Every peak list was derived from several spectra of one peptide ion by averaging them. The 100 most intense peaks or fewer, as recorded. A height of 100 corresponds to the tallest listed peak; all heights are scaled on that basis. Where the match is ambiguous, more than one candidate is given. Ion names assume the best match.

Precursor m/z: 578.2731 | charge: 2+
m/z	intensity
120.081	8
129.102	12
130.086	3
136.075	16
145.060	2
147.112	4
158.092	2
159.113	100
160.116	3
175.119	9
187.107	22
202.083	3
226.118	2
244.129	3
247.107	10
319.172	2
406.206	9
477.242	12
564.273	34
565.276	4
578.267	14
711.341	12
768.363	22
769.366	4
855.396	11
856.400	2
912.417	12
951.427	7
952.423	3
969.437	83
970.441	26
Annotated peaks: 175.119: y1 +R | 319.172: y3 +SG | 406.206: y4 +S | 477.242: y5 +A | 564.273: y6 +S | 711.341: y7 +F | 768.363: y8 +G | 855.396: y9 +S | 912.417: y10 +G | 969.437: y11 +G | 187.107: b2 +SV | 244.129: b3 +G | 158.092: y1-NH3 | 951.427: y11-H2O | 226.118: b3-H2O | 159.113: a2 | 578.267: parent^2 | 145.060: int. GS | 202.083: int. GGS | 120.081: imm F | 160.116: a2 iso1 | 565.276: y6 iso1 | 769.366: y8 iso1 | 856.400: y9 iso1 | 952.423: y11-H2O iso1 | 970.441: y11 iso1
Best candidate: SVGGSGFSASSGR - 99%
PTMs: none
Theoretical neutral mass: 1154.5316 Da
Intensity explained: 90%
Source protein: Keratin, type II cytoskeletal 5 (KRT5, P13647)

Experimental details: The biological source of the sample is Homo sapiens. Fragmentation by HCD.